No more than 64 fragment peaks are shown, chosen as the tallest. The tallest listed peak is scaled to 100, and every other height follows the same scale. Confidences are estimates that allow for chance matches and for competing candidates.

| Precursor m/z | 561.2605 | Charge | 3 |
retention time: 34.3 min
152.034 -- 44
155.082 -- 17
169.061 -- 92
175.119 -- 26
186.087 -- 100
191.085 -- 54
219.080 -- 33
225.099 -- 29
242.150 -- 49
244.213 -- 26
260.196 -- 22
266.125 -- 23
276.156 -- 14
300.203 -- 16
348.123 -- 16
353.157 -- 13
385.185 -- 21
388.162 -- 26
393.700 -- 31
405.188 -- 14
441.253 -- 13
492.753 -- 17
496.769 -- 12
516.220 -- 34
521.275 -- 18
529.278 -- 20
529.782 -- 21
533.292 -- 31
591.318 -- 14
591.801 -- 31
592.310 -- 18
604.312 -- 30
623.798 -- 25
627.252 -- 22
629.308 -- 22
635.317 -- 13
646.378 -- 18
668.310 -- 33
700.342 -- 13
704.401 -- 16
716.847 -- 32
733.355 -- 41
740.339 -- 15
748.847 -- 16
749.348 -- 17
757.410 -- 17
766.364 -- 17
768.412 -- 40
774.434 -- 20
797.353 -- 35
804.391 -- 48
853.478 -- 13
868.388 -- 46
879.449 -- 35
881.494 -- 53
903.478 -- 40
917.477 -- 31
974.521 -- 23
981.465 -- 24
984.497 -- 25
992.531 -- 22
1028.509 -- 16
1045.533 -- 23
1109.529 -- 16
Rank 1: GQYSHQLAEM[Oxidation]M[Oxidation]NIK - secure, 99%
Molecular formula: C70H112N20O24S2
Monoisotopic mass: 1680.7600 Da
Precursor error: -0.2 ppm
Share of listed intensity explained: 44%
Cleavages seen: 9 of 13
Protein's organism: Entamoeba histolytica
Neutral mass: 1680.760 Da
Order taken from the database: G1-Q2, Y3-S4, M11-N12, I13-K14
Fragment matches:
  169.061 b2-NH3
  186.087 b2
  260.196 y2
  353.157 int SHQ
  388.162 int YSH
  516.220 int QYSH
  521.275 y4
  591.801 y10-CH4SO++
  604.312 y5-CH4SO
  623.798 y10++
  668.310 y5
  716.847 y12-CH4SO++
  733.355 y6-CH4SO
  740.339 y12-NH3++
  748.847 y12++
  749.348 y12++ 13C
  797.353 y6
  804.391 y7-CH4SO
  868.388 y7
  917.477 y8-CH4SO
  981.465 y8
  1045.533 y9-CH4SO
  1109.529 y9
Looks chimeric with: M[Oxidation]AEQISEGIK (2+), giving b2 219.080, b3 348.123, y5 533.292, y6 646.378, y7 774.434, y8 903.478, y9 974.521

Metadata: The sample is from Entamoeba histolytica HM-1:IMSS. Experimental condition: strain: HM-1:IMSS; material: trophozoites; genotype: HA-EhRacM overexpression; treatment: DSP crosslinking; medium: BIS medium; extract: anti-HA co-immunoprecipitation eluate. The proteins had been digested by trypsin. Run on Orbitrap Fusion Lumos.